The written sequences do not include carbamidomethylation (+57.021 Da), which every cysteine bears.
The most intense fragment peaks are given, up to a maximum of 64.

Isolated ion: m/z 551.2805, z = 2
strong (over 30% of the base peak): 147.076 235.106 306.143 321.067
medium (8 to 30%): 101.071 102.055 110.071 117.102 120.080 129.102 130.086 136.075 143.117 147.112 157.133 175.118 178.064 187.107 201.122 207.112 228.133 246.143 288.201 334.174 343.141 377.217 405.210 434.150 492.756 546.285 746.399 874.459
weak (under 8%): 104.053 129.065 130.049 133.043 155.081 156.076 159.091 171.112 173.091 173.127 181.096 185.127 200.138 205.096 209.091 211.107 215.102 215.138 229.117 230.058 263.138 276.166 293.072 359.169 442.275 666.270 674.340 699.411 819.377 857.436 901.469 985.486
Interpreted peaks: y1 +R 175.118, y2 +I 288.201, y4 +EE 546.285, y5 +Q 674.340, y7 +NL 901.469, a2 173.091, immonium Q 101.071, immonium E 102.055
Assignment: AENLQEEIR
Estimated confidence: likely

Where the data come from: The sample material stems from Actinia fragacea. Conditions of this sample: extract: SDT buffer protein extract, trypsin digest. Cleavage enzyme: trypsin. These are HCD spectra acquired on Q Exactive HF.